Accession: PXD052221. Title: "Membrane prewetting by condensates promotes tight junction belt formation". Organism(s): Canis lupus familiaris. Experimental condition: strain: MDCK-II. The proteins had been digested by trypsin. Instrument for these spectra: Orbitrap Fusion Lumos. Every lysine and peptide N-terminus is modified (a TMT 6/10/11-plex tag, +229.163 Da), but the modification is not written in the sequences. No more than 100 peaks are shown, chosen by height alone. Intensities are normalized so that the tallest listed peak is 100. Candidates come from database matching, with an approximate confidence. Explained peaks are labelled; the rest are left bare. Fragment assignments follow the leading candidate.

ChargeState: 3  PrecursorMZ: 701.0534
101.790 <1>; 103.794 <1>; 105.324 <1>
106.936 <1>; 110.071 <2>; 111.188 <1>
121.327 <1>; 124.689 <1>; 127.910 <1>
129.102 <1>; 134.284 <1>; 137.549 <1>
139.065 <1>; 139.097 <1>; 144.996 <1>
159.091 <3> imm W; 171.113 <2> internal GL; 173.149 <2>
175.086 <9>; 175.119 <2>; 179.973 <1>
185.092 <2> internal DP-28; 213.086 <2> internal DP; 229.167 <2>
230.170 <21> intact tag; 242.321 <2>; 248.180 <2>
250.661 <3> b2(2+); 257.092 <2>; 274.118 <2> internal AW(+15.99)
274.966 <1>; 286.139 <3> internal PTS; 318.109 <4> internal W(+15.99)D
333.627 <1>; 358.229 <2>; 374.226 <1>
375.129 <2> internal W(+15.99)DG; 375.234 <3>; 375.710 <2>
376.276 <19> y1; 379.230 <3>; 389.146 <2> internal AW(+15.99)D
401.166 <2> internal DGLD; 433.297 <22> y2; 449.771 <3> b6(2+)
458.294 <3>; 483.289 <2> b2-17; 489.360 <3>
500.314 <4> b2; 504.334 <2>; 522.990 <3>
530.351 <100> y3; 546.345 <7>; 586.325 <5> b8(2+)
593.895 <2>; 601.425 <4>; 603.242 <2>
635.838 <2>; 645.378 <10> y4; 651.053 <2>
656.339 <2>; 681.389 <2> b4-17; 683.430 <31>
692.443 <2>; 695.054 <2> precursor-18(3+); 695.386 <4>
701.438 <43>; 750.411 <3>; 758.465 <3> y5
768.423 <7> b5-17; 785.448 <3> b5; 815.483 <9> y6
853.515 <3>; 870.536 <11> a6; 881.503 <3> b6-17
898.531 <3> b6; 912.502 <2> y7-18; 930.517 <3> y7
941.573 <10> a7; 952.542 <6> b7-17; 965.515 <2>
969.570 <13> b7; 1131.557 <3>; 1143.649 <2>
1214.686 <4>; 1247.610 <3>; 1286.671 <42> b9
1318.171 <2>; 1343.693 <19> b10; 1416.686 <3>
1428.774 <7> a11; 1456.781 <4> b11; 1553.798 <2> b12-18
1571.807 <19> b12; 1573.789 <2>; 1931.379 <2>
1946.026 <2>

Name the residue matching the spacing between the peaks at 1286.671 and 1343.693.
For a gap of 57.022, the match is glycine (G), with residue mass 57.021.

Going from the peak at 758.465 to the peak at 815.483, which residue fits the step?
The separation is 57.018, consistent with glycine (G) at residue mass 57.021.

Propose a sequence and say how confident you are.
NRPTSIAW(+15.99)DGLDPGK
Confidence: high, 90%

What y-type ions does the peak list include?
y1, y2, y3, y4, y5, y6 and y7.

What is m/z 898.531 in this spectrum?
m/z 898.531 = b6; the first 6 residues (NRPTSI), charge 1+.